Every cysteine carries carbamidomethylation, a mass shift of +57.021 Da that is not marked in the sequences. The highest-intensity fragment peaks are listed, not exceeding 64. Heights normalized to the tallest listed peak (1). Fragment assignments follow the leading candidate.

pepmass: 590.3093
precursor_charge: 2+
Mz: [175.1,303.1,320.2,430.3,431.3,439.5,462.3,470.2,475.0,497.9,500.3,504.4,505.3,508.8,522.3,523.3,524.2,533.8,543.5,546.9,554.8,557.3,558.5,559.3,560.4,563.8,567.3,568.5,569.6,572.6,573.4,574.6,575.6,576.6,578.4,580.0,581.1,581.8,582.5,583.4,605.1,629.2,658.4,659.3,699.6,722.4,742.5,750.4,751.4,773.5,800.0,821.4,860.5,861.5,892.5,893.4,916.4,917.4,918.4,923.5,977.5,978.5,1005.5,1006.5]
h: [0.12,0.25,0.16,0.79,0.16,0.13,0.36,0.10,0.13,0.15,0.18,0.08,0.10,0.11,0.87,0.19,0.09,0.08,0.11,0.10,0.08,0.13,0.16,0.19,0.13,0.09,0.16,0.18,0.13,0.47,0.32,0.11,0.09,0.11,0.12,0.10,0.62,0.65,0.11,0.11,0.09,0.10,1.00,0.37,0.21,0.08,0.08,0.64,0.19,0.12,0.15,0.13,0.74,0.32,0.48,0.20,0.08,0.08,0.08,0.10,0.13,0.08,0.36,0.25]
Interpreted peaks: y1 at 175.1; b2-NH3 at 303.1; b2 at 320.2; y4 at 430.3; y4 isotope at 431.3; b4-H2O at 504.4; b4-NH3 at 505.3; y9^2+ at 508.8; b4 at 522.3; b4 isotope at 523.3; y5 at 559.3; p-H2O^2+ at 581.8; y6 at 658.4; y6 isotope at 659.3; a6 at 722.4; b6 at 750.4; b6 isotope at 751.4; y7 at 773.5; b7 at 821.4; y8 at 860.5; y8 isotope at 861.5; b8 at 892.5; b8 isotope at 893.4; a9 at 977.5; b9 at 1005.5; b9 isotope at 1006.5
Top candidate: YRSDVEAAIR
Confidence in the match: 0.99
PTMs: none; Formula: C50H82N16O17; Monoisotopic mass: 1178.6044 Da; Precursor mass error: -0.3 ppm; Cleavages seen: 9 of 9; Protein's organism: Chlamydomonas reinhardtii; Observed mass: 1178.604 Da; Residues whose order the peaks leave open: none

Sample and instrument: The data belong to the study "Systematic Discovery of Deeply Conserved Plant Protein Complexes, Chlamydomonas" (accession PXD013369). Material from Chlamydomonas reinhardtii was analysed. Experimental condition: run type: fraction series; strain: UTEX 2337 (cell wall-less); material: whole cells; extract: nuclear extract (CelLytic PN kit); method: size exclusion fractionation (BioSep-SEC-s4000), Orbitrap Fusion; fraction: 27. Proteins were cut into peptides with trypsin. Fragments were measured at unit resolution, so match them within 0.5 m/z.